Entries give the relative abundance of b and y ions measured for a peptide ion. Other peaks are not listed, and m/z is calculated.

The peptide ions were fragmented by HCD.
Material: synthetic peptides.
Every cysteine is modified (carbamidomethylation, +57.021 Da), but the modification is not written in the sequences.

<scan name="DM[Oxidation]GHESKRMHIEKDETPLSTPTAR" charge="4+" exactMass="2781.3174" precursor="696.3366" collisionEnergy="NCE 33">
<ms2>
<Peak moz="175.1190" int="16" ann="y1"/>
<Peak moz="222.6319" int="10" ann="y4++"/>
<Peak moz="263.0696" int="5" ann="b2"/>
<Peak moz="347.2037" int="4" ann="y3"/>
<Peak moz="421.7402" int="28" ann="y8++"/>
<Peak moz="444.2565" int="47" ann="y4"/>
<Peak moz="472.2640" int="3" ann="y9++"/>
<Peak moz="545.3042" int="19" ann="y5"/>
<Peak moz="570.9277" int="5" ann="b14+++"/>
<Peak moz="586.1926" int="2" ann="b5"/>
<Peak moz="613.9420" int="3" ann="b15+++"/>
<Peak moz="632.3362" int="100" ann="y6"/>
<Peak moz="647.6245" int="9" ann="b16+++"/>
<Peak moz="658.3463" int="3" ann="y12++"/>
<Peak moz="669.8057" int="5" ann="b11++"/>
<Peak moz="679.9754" int="8" ann="b17+++"/>
<Peak moz="734.3270" int="5" ann="b12++"/>
<Peak moz="745.4203" int="26" ann="y7"/>
<Peak moz="798.3745" int="5" ann="b13++"/>
<Peak moz="840.7590" int="3" ann="y22+++"/>
<Peak moz="842.4730" int="53" ann="y8"/>
<Peak moz="855.8879" int="5" ann="b14++"/>
<Peak moz="920.4092" int="6" ann="b15++"/>
<Peak moz="943.5208" int="3" ann="y9"/>
<Peak moz="970.9331" int="10" ann="b16++"/>
</ms2>
</scan>

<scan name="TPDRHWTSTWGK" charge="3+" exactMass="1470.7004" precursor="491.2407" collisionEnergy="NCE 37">
<ms2>
<Peak moz="147.1128" int="60" ann="y1"/>
<Peak moz="199.1077" int="7" ann="b2"/>
<Peak moz="204.1343" int="100" ann="y2"/>
<Peak moz="304.1510" int="6" ann="b5++"/>
<Peak moz="314.1347" int="3" ann="b3"/>
<Peak moz="390.2136" int="65" ann="y3"/>
<Peak moz="397.1906" int="25" ann="b6++"/>
<Peak moz="447.7145" int="11" ann="b7++"/>
<Peak moz="470.2358" int="42" ann="b4"/>
<Peak moz="491.2613" int="38" ann="y4"/>
<Peak moz="501.7432" int="6" ann="y8++"/>
<Peak moz="541.7543" int="2" ann="b9++"/>
<Peak moz="578.2933" int="45" ann="y5"/>
<Peak moz="579.7938" int="13" ann="y9++"/>
<Peak moz="607.2947" int="56" ann="b5"/>
<Peak moz="637.3073" int="43" ann="y10++"/>
<Peak moz="679.3409" int="53" ann="y6"/>
<Peak moz="685.8336" int="27" ann="y11++"/>
<Peak moz="793.3740" int="9" ann="b6"/>
<Peak moz="865.4203" int="11" ann="y7"/>
<Peak moz="981.4537" int="10" ann="b8"/>
<Peak moz="1002.4792" int="4" ann="y8"/>
<Peak moz="1082.5013" int="4" ann="b9"/>
</ms2>
</scan>

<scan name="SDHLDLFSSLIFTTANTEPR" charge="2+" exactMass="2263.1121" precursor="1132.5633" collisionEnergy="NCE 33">
<ms2>
<Peak moz="175.1190" int="10" ann="y1"/>
<Peak moz="272.1717" int="54" ann="y2"/>
<Peak moz="340.1252" int="100" ann="b3"/>
<Peak moz="401.2143" int="4" ann="y3"/>
<Peak moz="453.2092" int="31" ann="b4"/>
<Peak moz="502.2620" int="4" ann="y4"/>
<Peak moz="568.2361" int="99" ann="b5"/>
<Peak moz="616.3049" int="11" ann="y5"/>
<Peak moz="681.3203" int="57" ann="b6"/>
<Peak moz="687.3420" int="9" ann="y6"/>
<Peak moz="788.3897" int="18" ann="y7"/>
<Peak moz="789.3959" int="3" ann="b14++"/>
<Peak moz="828.3887" int="37" ann="b7"/>
<Peak moz="889.4374" int="25" ann="y8"/>
<Peak moz="915.4207" int="12" ann="b8"/>
<Peak moz="1002.4527" int="9" ann="b9"/>
<Peak moz="1031.5338" int="4" ann="y18++"/>
<Peak moz="1036.5059" int="59" ann="y9"/>
<Peak moz="1115.5367" int="10" ann="b10"/>
<Peak moz="1149.5898" int="43" ann="y10"/>
<Peak moz="1228.6208" int="10" ann="b11"/>
<Peak moz="1262.6740" int="19" ann="y11"/>
<Peak moz="1349.7059" int="25" ann="y12"/>
<Peak moz="1436.7380" int="46" ann="y13"/>
<Peak moz="1583.8064" int="29" ann="y14"/>
<Peak moz="1696.8905" int="10" ann="y15"/>
<Peak moz="1811.9174" int="9" ann="y16"/>
</ms2>
</scan>

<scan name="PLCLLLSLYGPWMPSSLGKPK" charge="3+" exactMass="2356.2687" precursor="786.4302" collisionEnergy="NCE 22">
<ms2>
<Peak moz="147.1128" int="10" ann="y1"/>
<Peak moz="211.1441" int="9" ann="b2"/>
<Peak moz="244.1656" int="16" ann="y2"/>
<Peak moz="407.2451" int="24" ann="y8++"/>
<Peak moz="472.7653" int="9" ann="y9++"/>
<Peak moz="484.2588" int="6" ann="b4"/>
<Peak moz="597.3429" int="7" ann="b5"/>
<Peak moz="614.3314" int="36" ann="y11++"/>
<Peak moz="642.8421" int="23" ann="y12++"/>
<Peak moz="710.4269" int="13" ann="b6"/>
<Peak moz="724.3738" int="8" ann="y13++"/>
<Peak moz="813.4828" int="100" ann="y8"/>
<Peak moz="824.4318" int="9" ann="y15++"/>
<Peak moz="880.9738" int="11" ann="y16++"/>
<Peak moz="944.5234" int="11" ann="y9"/>
<Peak moz="1073.6063" int="15" ann="b9"/>
<Peak moz="1130.6152" int="24" ann="y20++"/>
<Peak moz="1130.6278" int="24" ann="b10"/>
<Peak moz="1284.6769" int="7" ann="y12"/>
</ms2>
</scan>

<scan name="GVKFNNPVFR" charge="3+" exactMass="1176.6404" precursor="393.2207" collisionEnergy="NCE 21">
<ms2>
<Peak moz="157.0972" int="10" ann="b2"/>
<Peak moz="175.1190" int="4" ann="y1"/>
<Peak moz="259.6579" int="84" ann="y4++"/>
<Peak moz="273.6554" int="1" ann="b5++"/>
<Peak moz="285.1921" int="1" ann="b3"/>
<Peak moz="316.6794" int="3" ann="y5++"/>
<Peak moz="322.1874" int="49" ann="y2"/>
<Peak moz="330.6768" int="7" ann="b6++"/>
<Peak moz="379.2032" int="3" ann="b7++"/>
<Peak moz="421.2558" int="32" ann="y3"/>
<Peak moz="432.2605" int="3" ann="b4"/>
<Peak moz="502.2716" int="1" ann="b9++"/>
<Peak moz="511.2825" int="28" ann="y8++"/>
<Peak moz="518.3085" int="100" ann="y4"/>
<Peak moz="546.3035" int="20" ann="b5"/>
<Peak moz="560.8167" int="2" ann="y9++"/>
<Peak moz="632.3515" int="2" ann="y5"/>
<Peak moz="660.3464" int="29" ann="b6"/>
<Peak moz="746.3944" int="1" ann="y6"/>
<Peak moz="893.4628" int="1" ann="y7"/>
</ms2>
</scan>

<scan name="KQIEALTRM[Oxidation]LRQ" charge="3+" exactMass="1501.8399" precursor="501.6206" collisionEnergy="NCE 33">
<ms2>
<Peak moz="147.0764" int="41" ann="y1"/>
<Peak moz="257.1608" int="9" ann="b2"/>
<Peak moz="303.1775" int="2" ann="y2"/>
<Peak moz="370.2449" int="5" ann="b3"/>
<Peak moz="410.7265" int="2" ann="y6++"/>
<Peak moz="416.2616" int="2" ann="y3"/>
<Peak moz="467.2686" int="3" ann="y7++"/>
<Peak moz="470.7823" int="12" ann="b8++"/>
<Peak moz="499.2875" int="5" ann="b4"/>
<Peak moz="502.7871" int="18" ann="y8++"/>
<Peak moz="563.2970" int="2" ann="y4"/>
<Peak moz="567.3084" int="26" ann="y9++"/>
<Peak moz="570.3246" int="4" ann="b5"/>
<Peak moz="623.8505" int="100" ann="y10++"/>
<Peak moz="683.4086" int="1" ann="b6"/>
<Peak moz="687.8798" int="82" ann="y11++"/>
<Peak moz="784.4564" int="1" ann="b7"/>
</ms2>
</scan>

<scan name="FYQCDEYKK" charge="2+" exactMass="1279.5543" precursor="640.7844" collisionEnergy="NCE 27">
<ms2>
<Peak moz="147.1128" int="16" ann="y1"/>
<Peak moz="275.2078" int="9" ann="y2"/>
<Peak moz="311.1390" int="32" ann="b2"/>
<Peak moz="438.2711" int="11" ann="y3"/>
<Peak moz="439.1976" int="11" ann="b3"/>
<Peak moz="485.7186" int="36" ann="y7++"/>
<Peak moz="567.2502" int="69" ann="y8++"/>
<Peak moz="599.2283" int="3" ann="b4"/>
<Peak moz="682.3406" int="12" ann="y5"/>
<Peak moz="714.2552" int="5" ann="b5"/>
<Peak moz="842.3713" int="69" ann="y6"/>
<Peak moz="970.4299" int="100" ann="y7"/>
<Peak moz="1006.3611" int="5" ann="b7"/>
<Peak moz="1133.4932" int="16" ann="y8"/>
<Peak moz="1134.4561" int="5" ann="b8"/>
</ms2>
</scan>

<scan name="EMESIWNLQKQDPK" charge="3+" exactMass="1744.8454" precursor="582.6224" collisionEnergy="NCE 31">
<ms2>
<Peak moz="147.1128" int="28" ann="y1"/>
<Peak moz="244.1656" int="100" ann="y2"/>
<Peak moz="261.0904" int="8" ann="b2"/>
<Peak moz="485.7694" int="4" ann="y8++"/>
<Peak moz="578.8091" int="35" ann="y9++"/>
<Peak moz="615.3461" int="5" ann="y5"/>
<Peak moz="630.3081" int="3" ann="b10++"/>
<Peak moz="635.3511" int="10" ann="y10++"/>
<Peak moz="678.8671" int="17" ann="y11++"/>
<Peak moz="743.3884" int="21" ann="y12++"/>
<Peak moz="743.4046" int="21" ann="y6"/>
<Peak moz="856.4887" int="7" ann="y7"/>
<Peak moz="970.5316" int="12" ann="y8"/>
<Peak moz="1156.6110" int="3" ann="y9"/>
</ms2>
</scan>

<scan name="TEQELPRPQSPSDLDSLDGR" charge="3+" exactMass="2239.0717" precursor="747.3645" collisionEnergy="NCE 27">
<ms2>
<Peak moz="175.1190" int="1" ann="y1"/>
<Peak moz="231.0975" int="24" ann="b2"/>
<Peak moz="232.1404" int="17" ann="y2"/>
<Peak moz="347.1674" int="5" ann="y3"/>
<Peak moz="359.1561" int="10" ann="b3"/>
<Peak moz="427.7220" int="1" ann="b7++"/>
<Peak moz="460.2514" int="2" ann="y4"/>
<Peak moz="488.1987" int="16" ann="b4"/>
<Peak moz="537.7567" int="10" ann="y10++"/>
<Peak moz="547.2834" int="10" ann="y5"/>
<Peak moz="581.2728" int="2" ann="y11++"/>
<Peak moz="601.2828" int="9" ann="b5"/>
<Peak moz="662.3104" int="10" ann="y6"/>
<Peak moz="693.8284" int="3" ann="y13++"/>
<Peak moz="771.8790" int="5" ann="y14++"/>
<Peak moz="775.3945" int="6" ann="y7"/>
<Peak moz="820.4053" int="100" ann="y15++"/>
<Peak moz="847.4050" int="1" ann="b15++"/>
<Peak moz="854.4366" int="3" ann="b7"/>
<Peak moz="876.9474" int="29" ann="y16++"/>
<Peak moz="890.4214" int="3" ann="y8"/>
<Peak moz="941.4687" int="36" ann="y17++"/>
<Peak moz="977.4534" int="3" ann="y9"/>
<Peak moz="1005.4980" int="35" ann="y18++"/>
<Peak moz="1074.5062" int="4" ann="y10"/>
<Peak moz="1079.5480" int="2" ann="b9"/>
<Peak moz="1161.5382" int="2" ann="y11"/>
<Peak moz="1166.5801" int="2" ann="b10"/>
</ms2>
</scan>

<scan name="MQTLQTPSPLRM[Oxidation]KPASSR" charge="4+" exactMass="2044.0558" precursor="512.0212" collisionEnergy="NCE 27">
<ms2>
<Peak moz="175.1190" int="6" ann="y1"/>
<Peak moz="259.1401" int="3" ann="y5++"/>
<Peak moz="260.1064" int="30" ann="b2"/>
<Peak moz="361.1540" int="9" ann="b3"/>
<Peak moz="386.8853" int="2" ann="y10+++"/>
<Peak moz="448.2469" int="23" ann="y12+++"/>
<Peak moz="474.2381" int="3" ann="b4"/>
<Peak moz="474.7558" int="9" ann="y8++"/>
<Peak moz="481.9294" int="18" ann="y13+++"/>
<Peak moz="517.2729" int="11" ann="y5"/>
<Peak moz="524.6156" int="13" ann="y14+++"/>
<Peak moz="562.3103" int="15" ann="y15+++"/>
<Peak moz="579.8242" int="12" ann="y10++"/>
<Peak moz="595.9929" int="55" ann="y16+++"/>
<Peak moz="602.2966" int="4" ann="b5"/>
<Peak moz="623.3403" int="6" ann="y11++"/>
<Peak moz="624.3220" int="3" ann="b17+++"/>
<Peak moz="627.3372" int="7" ann="b11++"/>
<Peak moz="638.6790" int="14" ann="y17+++"/>
<Peak moz="671.8666" int="100" ann="y12++"/>
<Peak moz="703.3444" int="3" ann="b6"/>
<Peak moz="722.3904" int="42" ann="y13++"/>
<Peak moz="786.4197" int="35" ann="y14++"/>
<Peak moz="842.9618" int="2" ann="y15++"/>
<Peak moz="893.4857" int="2" ann="y16++"/>
</ms2>
</scan>

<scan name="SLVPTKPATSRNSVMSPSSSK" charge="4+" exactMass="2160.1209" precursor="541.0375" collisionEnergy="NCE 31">
<ms2>
<Peak moz="147.1128" int="6" ann="y1"/>
<Peak moz="201.1234" int="63" ann="b2"/>
<Peak moz="234.1448" int="3" ann="y2"/>
<Peak moz="253.1345" int="4" ann="y5++"/>
<Peak moz="296.6505" int="1" ann="y6++"/>
<Peak moz="300.1918" int="9" ann="b3"/>
<Peak moz="321.1768" int="2" ann="y3"/>
<Peak moz="408.2089" int="1" ann="y4"/>
<Peak moz="505.2617" int="12" ann="y5"/>
<Peak moz="512.2424" int="1" ann="y10++"/>
<Peak moz="512.5876" int="4" ann="y15+++"/>
<Peak moz="555.2859" int="12" ann="y16+++"/>
<Peak moz="588.9685" int="3" ann="y17+++"/>
<Peak moz="592.2937" int="9" ann="y6"/>
<Peak moz="621.3194" int="100" ann="y18+++"/>
<Peak moz="633.8090" int="2" ann="y12++"/>
<Peak moz="654.3422" int="34" ann="y19+++"/>
<Peak moz="684.3328" int="4" ann="y13++"/>
<Peak moz="719.8514" int="4" ann="y14++"/>
<Peak moz="723.3342" int="5" ann="y7"/>
<Peak moz="768.3777" int="79" ann="y15++"/>
<Peak moz="832.4252" int="10" ann="y16++"/>
<Peak moz="882.9491" int="9" ann="y17++"/>
<Peak moz="931.4755" int="2" ann="y18++"/>
</ms2>
</scan>

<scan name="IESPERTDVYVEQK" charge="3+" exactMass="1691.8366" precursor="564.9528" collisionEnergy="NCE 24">
<ms2>
<Peak moz="147.1128" int="1" ann="y1"/>
<Peak moz="243.1339" int="26" ann="b2"/>
<Peak moz="252.1448" int="1" ann="y4++"/>
<Peak moz="275.1714" int="2" ann="y2"/>
<Peak moz="330.1660" int="4" ann="b3"/>
<Peak moz="333.6765" int="1" ann="y5++"/>
<Peak moz="356.6848" int="1" ann="b6++"/>
<Peak moz="383.2107" int="1" ann="y6++"/>
<Peak moz="404.2140" int="1" ann="y3"/>
<Peak moz="407.2087" int="1" ann="b7++"/>
<Peak moz="464.7222" int="1" ann="b8++"/>
<Peak moz="491.2480" int="1" ann="y8++"/>
<Peak moz="503.2824" int="1" ann="y4"/>
<Peak moz="514.2563" int="1" ann="b9++"/>
<Peak moz="569.2986" int="1" ann="y9++"/>
<Peak moz="595.7880" int="1" ann="b10++"/>
<Peak moz="633.8199" int="1" ann="y10++"/>
<Peak moz="645.3223" int="1" ann="b11++"/>
<Peak moz="666.3457" int="2" ann="y5"/>
<Peak moz="682.3463" int="20" ann="y11++"/>
<Peak moz="709.8436" int="1" ann="b12++"/>
<Peak moz="725.8622" int="100" ann="y12++"/>
<Peak moz="765.4141" int="1" ann="y6"/>
<Peak moz="790.3835" int="25" ann="y13++"/>
<Peak moz="880.4411" int="1" ann="y7"/>
<Peak moz="928.4371" int="1" ann="b8"/>
<Peak moz="981.4888" int="1" ann="y8"/>
<Peak moz="1027.5055" int="1" ann="b9"/>
<Peak moz="1190.5688" int="1" ann="b10"/>
<Peak moz="1289.6372" int="1" ann="b11"/>
</ms2>
</scan>